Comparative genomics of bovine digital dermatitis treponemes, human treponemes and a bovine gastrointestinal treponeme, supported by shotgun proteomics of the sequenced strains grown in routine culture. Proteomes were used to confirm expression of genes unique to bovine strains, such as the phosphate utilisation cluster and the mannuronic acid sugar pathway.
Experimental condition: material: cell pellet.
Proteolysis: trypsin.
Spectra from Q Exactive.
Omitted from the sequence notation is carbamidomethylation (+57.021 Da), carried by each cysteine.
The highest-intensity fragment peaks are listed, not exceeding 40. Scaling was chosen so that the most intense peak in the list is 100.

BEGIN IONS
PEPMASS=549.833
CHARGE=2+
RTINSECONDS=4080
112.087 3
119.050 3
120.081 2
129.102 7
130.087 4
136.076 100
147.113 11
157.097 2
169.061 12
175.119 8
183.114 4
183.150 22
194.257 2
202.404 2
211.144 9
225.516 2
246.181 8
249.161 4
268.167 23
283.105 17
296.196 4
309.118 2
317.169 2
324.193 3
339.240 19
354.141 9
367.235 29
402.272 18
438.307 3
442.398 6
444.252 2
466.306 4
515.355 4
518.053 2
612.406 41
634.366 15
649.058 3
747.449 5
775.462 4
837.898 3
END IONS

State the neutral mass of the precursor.
1097.651 Da, the result of (m/z minus 1.00728) times 2.

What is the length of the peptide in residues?
The peptide has 10 residues.

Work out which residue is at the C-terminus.
Lysine, written K.

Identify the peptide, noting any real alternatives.
(pyro)-QVIYPIGVVK, probability 99%

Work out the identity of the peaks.
- 147.113: y1
- 246.181: y2
- 402.272: y4
- 515.355: y5
- 612.406: y6
- 324.193: b3
- 129.102: y1-H2O
- 130.087: y1-NH3
- 183.114: a2
- 296.196: a3
- 157.097: GV internal
- 183.150: PI-CO internal
- 211.144: PI internal
- 268.167: PIG internal
- 367.235: PIGV internal
- 466.306: PIGVV internal
- 136.076: imm(Y)

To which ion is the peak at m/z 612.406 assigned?
The peak at m/z 612.406 is y6: the last 6 residues (PIGVVK), charge 1+.

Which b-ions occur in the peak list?
b3.

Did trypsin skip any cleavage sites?
The peptide contains none.